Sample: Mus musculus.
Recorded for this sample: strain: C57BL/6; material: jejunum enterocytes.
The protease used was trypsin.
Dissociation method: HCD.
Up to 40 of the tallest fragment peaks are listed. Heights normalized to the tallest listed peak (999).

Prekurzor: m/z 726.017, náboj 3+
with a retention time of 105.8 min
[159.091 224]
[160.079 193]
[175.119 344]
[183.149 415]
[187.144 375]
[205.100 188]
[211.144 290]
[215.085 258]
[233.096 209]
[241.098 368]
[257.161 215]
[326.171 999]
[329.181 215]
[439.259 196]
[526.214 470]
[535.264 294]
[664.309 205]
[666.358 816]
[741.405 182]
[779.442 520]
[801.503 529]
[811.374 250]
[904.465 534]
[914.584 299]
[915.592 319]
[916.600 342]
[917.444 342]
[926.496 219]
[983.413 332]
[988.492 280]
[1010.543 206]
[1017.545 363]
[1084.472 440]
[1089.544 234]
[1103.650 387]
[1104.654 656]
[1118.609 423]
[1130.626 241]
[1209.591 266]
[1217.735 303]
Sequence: TLQDFFLQVTGDFESIC[+57.0215]R, 0.90
Modifications: carbamidomethylation on C17
Elemental formula: C97H146N24O31S
Theoretical neutral mass: 2175.0307 Da
Explained intensity: 25%
Bonds covered: 6 of 17
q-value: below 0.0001
From protein: UDP-glucuronosyltransferase 2A3 (Ugt2a3, Q8BWQ1)
Location: 111-128
Organism: Mus musculus
Annotated peaks:
[159.091 224] unassigned
[160.079 193] unassigned
[175.119 344] y1
[183.149 415] unassigned
[187.144 375] a2
[205.100 188] unassigned
[211.144 290] unassigned
[215.085 258] unassigned
[233.096 209] unassigned
[241.098 368] unassigned
[257.161 215] unassigned
[326.171 999] b3-NH3
[329.181 215] internal QVT
[439.259 196] unassigned
[526.214 470] unassigned
[535.264 294] y4
[664.309 205] y5
[666.358 816] unassigned
[741.405 182] unassigned
[779.442 520] unassigned
[801.503 529] unassigned
[811.374 250] y6
[904.465 534] unassigned
[914.584 299] unassigned
[915.592 319] unassigned
[916.600 342] unassigned
[917.444 342] unassigned
[926.496 219] unassigned
[983.413 332] y8
[988.492 280] unassigned
[1010.543 206] unassigned
[1017.545 363] unassigned
[1084.472 440] y9
[1089.544 234] unassigned
[1103.650 387] unassigned
[1104.654 656] unassigned
[1118.609 423] unassigned
[1130.626 241] unassigned
[1209.591 266] unassigned
[1217.735 303] unassigned